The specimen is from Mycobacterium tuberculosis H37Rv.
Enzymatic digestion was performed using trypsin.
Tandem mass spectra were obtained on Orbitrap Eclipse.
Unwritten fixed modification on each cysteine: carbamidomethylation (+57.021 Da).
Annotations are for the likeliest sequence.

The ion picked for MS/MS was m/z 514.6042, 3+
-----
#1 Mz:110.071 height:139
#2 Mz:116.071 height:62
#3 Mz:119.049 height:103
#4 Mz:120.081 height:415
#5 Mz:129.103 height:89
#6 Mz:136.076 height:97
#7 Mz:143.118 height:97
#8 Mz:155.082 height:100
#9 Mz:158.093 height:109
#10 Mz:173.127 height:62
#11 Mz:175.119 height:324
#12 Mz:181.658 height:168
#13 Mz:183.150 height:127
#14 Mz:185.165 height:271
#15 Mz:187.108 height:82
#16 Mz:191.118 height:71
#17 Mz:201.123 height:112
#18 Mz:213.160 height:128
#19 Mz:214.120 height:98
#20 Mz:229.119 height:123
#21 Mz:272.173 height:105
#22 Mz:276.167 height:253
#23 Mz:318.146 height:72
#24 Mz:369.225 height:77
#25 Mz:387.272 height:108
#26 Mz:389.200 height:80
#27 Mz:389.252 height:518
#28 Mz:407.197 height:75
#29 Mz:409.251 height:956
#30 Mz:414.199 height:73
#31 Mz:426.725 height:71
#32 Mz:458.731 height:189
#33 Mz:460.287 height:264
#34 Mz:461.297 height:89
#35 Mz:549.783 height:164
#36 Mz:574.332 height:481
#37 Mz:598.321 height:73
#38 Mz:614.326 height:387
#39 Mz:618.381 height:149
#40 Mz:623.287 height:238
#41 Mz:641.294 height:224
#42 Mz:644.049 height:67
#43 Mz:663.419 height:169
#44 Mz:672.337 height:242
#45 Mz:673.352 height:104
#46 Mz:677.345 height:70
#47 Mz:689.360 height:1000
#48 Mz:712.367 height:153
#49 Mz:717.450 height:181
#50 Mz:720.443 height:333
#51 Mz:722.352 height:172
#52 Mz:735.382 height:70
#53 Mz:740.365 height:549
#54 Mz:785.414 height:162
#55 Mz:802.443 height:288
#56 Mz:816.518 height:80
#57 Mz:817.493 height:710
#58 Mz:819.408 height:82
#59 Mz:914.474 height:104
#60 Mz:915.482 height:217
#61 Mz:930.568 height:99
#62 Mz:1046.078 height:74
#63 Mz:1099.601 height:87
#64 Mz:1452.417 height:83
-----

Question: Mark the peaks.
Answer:
120.081  imm. F
136.076  imm. Y
158.093  y1-NH3
175.119  y1
185.165  int(VI-CO)
187.108  int(SV)
201.123  int(ID-CO)
213.160  int(VI)
229.119  int(ID)
276.167  y2
389.252  y3
407.197  b3
414.199  int(IDNA)
460.287  y4
574.332  y5
623.287  b5-H2O
641.294  b5
672.337  y6-NH3
689.360  y6
712.367  a6
722.352  b6-H2O
740.365  b6
785.414  y7-NH3
802.443  y7

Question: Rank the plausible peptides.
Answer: KYDFSVIDNALTR 99%

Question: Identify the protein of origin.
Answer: Secreted protein (Rv1006, O05592), residues 113 to 125.

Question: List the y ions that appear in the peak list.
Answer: y1, y2, y3, y4, y5, y6 and y7.

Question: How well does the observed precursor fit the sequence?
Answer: theoretical_mz=514.6035; error=+1.4 ppm.